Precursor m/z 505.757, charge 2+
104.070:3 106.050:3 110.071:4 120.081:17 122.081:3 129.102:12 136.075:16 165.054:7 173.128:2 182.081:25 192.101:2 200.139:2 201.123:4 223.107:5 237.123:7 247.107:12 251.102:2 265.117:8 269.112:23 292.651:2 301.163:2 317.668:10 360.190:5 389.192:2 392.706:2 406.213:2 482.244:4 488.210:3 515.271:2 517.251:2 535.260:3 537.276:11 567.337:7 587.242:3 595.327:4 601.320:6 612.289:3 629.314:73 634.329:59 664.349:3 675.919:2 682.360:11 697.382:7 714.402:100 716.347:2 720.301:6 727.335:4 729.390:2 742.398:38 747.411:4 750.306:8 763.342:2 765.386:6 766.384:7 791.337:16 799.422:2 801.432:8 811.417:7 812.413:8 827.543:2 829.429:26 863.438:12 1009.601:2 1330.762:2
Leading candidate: FPRNNISY
Est. probability: 99%
Modified residues: none | Theoretical neutral mass: 1009.4981 Da | Measured neutral mass: 1009.499 Da
Peaks accounted for:
- 182.081: y1
- 269.112: y2
- 766.384: y6
- 863.438: y7
- 515.271: b4
- 629.314: b5
- 742.398: b6
- 829.429: b7
- 251.102: y2-H2O
- 612.289: b5-NH3
- 811.417: b7-H2O
- 406.213: b7-H2O^2
- 601.320: a5
- 714.402: a6
- 801.432: a7
- 173.128: int. IS-CO
- 201.123: int. IS
- 482.244: int. PRNN
- 595.327: int. PRNNI
- 682.360: int. PRNNIS
- 120.081: imm(F)
- 136.075: imm(Y)

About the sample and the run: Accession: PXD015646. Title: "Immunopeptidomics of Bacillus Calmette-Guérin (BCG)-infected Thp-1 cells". The peptides were not produced by a protease digestion step. Instrument: Orbitrap Fusion Lumos.